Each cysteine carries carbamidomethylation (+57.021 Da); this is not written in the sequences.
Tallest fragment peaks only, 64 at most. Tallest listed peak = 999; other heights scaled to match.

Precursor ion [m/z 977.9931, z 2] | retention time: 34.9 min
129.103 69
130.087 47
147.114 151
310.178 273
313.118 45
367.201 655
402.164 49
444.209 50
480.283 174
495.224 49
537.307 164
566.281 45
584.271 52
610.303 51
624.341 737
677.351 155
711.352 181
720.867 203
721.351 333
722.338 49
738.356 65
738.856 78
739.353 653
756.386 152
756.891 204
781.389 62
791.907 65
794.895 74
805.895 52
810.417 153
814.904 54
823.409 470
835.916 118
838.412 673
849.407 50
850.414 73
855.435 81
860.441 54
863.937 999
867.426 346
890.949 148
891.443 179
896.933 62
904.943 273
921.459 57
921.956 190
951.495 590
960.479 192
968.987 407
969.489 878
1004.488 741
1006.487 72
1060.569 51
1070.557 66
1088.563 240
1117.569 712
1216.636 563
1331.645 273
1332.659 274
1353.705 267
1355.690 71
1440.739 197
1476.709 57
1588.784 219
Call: LN(deam)GSAASHVLHQDSGLGYK
Certainty: 99%
Also possible: none
Calculated monoisotopic mass: 1953.9545 Da
Mass error: +8.8 ppm
Explained intensity: 88%
Bonds covered: 17 of 18
Source protein: Terminal nucleotidyltransferase 5A (TENT5A, Q96IP4)
Position in protein: 120-138
Organism: Homo sapiens
Neutral mass: 1953.972 Da
Residues whose order the peaks leave open: G3-S4
Explained peaks:
129.103 69 y1-H2O
130.087 47 y1-NH3
147.114 151 y1
310.178 273 y2
313.118 45 n/a
367.201 655 y3
402.164 49 n/a
444.209 50 b5
480.283 174 y4
495.224 49 n/a
537.307 164 y5
566.281 45 n/a
584.271 52 b7-H2O
610.303 51 n/a
624.341 737 y6
677.351 155 y12++
711.352 181 n/a
720.867 203 y13++
721.351 333 y7-H2O
722.338 49 y7-NH3
738.356 65 b15++
738.856 78 b15++ isotope
739.353 653 y7
756.386 152 y14++
756.891 204 y14++ isotope
781.389 62 n/a
791.907 65 y15++
794.895 74 b16++
805.895 52 n/a
810.417 153 a9
814.904 54 b17-NH3++
823.409 470 b17++
835.916 118 n/a
838.412 673 b9
849.407 50 y8-H2O
850.414 73 y8-NH3
855.435 81 y17-NH3++
860.441 54 n/a
863.937 999 y17++
867.426 346 y8
890.949 148 n/a
891.443 179 n/a
896.933 62 n/a
904.943 273 b18++
921.459 57 y18++
921.956 190 n/a
951.495 590 b10
960.479 192 n/a
968.987 407 parent-H2O++
969.489 878 parent-NH3++
1004.488 741 y9
1006.487 72 n/a
1060.569 51 n/a
1070.557 66 b11-H2O
1088.563 240 b11
1117.569 712 y10
1216.636 563 y11
1331.645 273 b13
1332.659 274 b13 isotope
1353.705 267 y12
1355.690 71 n/a
1440.739 197 y13
1476.709 57 n/a
1588.784 219 b16

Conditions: Organism(s): Homo sapiens. The sample was digested using trypsin. Fragmentation method: HCD.